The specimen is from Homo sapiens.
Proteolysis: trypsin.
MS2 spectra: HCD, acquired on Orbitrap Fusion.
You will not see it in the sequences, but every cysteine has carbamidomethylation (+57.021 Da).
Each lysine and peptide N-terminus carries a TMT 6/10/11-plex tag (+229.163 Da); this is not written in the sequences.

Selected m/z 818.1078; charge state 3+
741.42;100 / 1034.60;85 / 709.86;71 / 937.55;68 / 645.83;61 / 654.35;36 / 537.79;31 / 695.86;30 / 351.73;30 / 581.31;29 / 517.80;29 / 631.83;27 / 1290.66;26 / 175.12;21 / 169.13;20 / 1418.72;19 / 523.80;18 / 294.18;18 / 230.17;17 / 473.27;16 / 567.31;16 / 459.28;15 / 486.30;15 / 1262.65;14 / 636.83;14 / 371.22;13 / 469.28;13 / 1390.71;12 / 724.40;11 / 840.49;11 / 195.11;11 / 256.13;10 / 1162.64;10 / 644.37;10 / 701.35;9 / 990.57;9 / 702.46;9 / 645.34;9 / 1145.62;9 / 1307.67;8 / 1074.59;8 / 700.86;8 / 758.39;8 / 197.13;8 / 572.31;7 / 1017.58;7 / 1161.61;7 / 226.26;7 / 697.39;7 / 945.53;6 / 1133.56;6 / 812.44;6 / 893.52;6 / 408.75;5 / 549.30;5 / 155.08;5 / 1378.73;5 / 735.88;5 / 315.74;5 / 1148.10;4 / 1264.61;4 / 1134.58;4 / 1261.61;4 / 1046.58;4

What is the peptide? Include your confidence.
KDNEESEQPPVPGTPTLR (confidence 0.99)

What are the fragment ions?
| m/z | ion |
|---|---|
| 155.08 | internal PG |
| 169.13 | internal PV-CO |
| 175.12 | y1 |
| 195.11 | internal PP |
| 197.13 | internal PV |
| 230.17 | intact tag |
| 256.13 | internal PGT |
| 294.18 | y5++ |
| 351.73 | b2++ |
| 371.22 | y7++ |
| 408.75 | b3++ |
| 469.28 | y9++ |
| 473.27 | b4++ |
| 486.30 | y4 |
| 517.80 | y10++ |
| 537.79 | b5++ |
| 549.30 | internal PPVPGT |
| 567.31 | internal PGTPTL |
| 572.31 | b6-H2O++ |
| 581.31 | b6++ |
| 636.83 | b7-H2O++ |
| 644.37 | y6 |
| 645.83 | b7++ |
| 700.86 | b8-H2O++ |
| 701.35 | b8-NH3++ |
| 709.86 | b8++ |
| 724.40 | y7-NH3 |
| 741.42 | y7 |
| 758.39 | b9++ |
| 812.44 | precursor-NH3+++ |
| 840.49 | y8 |
| 937.55 | y9 |
| 1034.60 | y10 |
| 1046.58 | a5 |
| 1074.59 | b5 |
| 1145.62 | y11-NH3 |
| 1161.61 | b6 |
| 1290.66 | b7 |
| 1378.73 | y13 |
| 1390.71 | a8 |
| 1418.72 | b8 |

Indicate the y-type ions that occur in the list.
y1, y4, y5, y6, y7, y8, y9, y10 and y13.

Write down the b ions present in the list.
b2, b3, b4, b5, b6, b7, b8 and b9.

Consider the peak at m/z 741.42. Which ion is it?
The peak at m/z 741.42 is assigned to y7, which represents the last 7 residues (PGTPTLR), charge 1+.